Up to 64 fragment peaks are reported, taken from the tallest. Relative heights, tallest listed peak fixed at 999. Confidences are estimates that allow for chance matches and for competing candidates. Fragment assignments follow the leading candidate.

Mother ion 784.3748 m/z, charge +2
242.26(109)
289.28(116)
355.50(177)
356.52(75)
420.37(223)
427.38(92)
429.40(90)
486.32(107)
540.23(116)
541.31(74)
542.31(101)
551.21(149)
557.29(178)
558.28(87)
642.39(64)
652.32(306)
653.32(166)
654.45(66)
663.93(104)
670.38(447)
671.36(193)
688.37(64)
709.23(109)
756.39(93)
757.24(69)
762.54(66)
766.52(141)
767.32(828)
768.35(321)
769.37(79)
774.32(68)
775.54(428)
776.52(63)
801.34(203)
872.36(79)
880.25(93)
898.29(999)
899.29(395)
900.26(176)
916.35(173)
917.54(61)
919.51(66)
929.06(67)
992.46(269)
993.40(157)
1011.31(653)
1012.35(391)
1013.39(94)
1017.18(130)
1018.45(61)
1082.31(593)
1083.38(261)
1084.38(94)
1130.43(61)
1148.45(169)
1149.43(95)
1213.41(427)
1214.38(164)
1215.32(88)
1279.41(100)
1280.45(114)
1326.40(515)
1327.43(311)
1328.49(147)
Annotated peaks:
* 289.28 = y3 +GGR
* 420.37 = y4 +M
* 551.21 = y5 +M
* 767.32 = y7 +DT
* 898.29 = y8 +M
* 1011.31 = y9 +L
* 1082.31 = y10 +A
* 1213.41 = y11 +M
* 1326.40 = y12 +L
* 663.93 = y12^2
* 242.26 = b2 +LQ
* 486.32 = b4 +LM
* 557.29 = b5 +A
* 670.38 = b6 +L
* 801.34 = b7 +M
* 916.35 = b8 +D
* 1148.45 = b10 +TM
* 1279.41 = b11 +M
* 880.25 = y8-H2O
* 540.23 = b5-NH3
* 1130.43 = b10-H2O
* 642.39 = a6
* 652.32 = y6 or b6-H2O
* 775.54 = p-H2O^2
* 558.28 = b5 13C
* 671.36 = b6 13C
* 768.35 = y7 13C
* 899.29 = y8 13C
* 917.54 = b8 13C
* 1012.35 = y9 13C
* 1083.38 = y10 13C
* 1149.43 = b10 13C
* 1214.38 = y11 13C
* 1327.43 = y12 13C
Hits:
- LQLMALMDTMMGGR, almost certain
PTMs: none; Monoisotopic mass: 1566.7390 Da; Backbone bonds with an ion: 10 of 13; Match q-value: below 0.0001; Organism: Bemisia tabaci; Precursor neutral mass: 1566.735 Da; Order not shown by the fragments: L1-Q2, G12-R14

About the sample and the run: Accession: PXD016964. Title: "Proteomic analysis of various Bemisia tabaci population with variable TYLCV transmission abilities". Sample organism: Bemisia tabaci. Sample conditions: material: whole adult insects; medium: cotton seedlings. The protease here was trypsin. The peptides were measured on LTQ Orbitrap Velos. Fragments were measured at unit resolution, so match them within 0.5 m/z.